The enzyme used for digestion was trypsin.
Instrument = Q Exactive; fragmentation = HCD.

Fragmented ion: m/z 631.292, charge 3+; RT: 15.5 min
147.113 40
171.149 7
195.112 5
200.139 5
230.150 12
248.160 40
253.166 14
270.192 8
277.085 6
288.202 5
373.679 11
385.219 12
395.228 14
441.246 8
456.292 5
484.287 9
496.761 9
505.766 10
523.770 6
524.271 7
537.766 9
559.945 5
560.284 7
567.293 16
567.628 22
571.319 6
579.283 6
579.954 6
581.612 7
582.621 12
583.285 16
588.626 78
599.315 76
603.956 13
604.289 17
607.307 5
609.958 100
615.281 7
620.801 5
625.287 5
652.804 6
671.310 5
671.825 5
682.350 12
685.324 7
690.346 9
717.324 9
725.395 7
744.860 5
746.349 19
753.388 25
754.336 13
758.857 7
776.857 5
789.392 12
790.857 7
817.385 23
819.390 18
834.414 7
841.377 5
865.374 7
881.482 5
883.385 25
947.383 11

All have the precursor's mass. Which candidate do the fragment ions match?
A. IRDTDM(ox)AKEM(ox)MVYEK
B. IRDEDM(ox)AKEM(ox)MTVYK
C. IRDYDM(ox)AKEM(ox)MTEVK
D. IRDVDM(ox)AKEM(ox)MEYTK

D, IRDVDM(ox)AKEM(ox)MEYTK.

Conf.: 0.90
Lower-ranked matches: IRDVDM(ox)AKEMM(ox)EYTK [0.10]
Ions assigned, taking the likeliest candidate: 147.113 y1+; 248.160 y2+; 671.310 y5+; 947.383 y7+; 270.192 b2+; 385.219 b3+; 484.287 b4+; 599.315 b5+; 746.349 b6+; 373.679 b6++; 817.385 b7+; 537.766 b9++; 230.150 y2-H2O+; 883.385 y7-CH4SO+; 253.166 b2-NH3+; 682.350 b6-CH4SO+; 753.388 b7-CH4SO+; 881.482 b8-CH4SO+; 456.292 a4+; 571.319 a5+; 789.392 a7+; 609.958 parent-CH4SO+++; 625.287 parent-H2O+++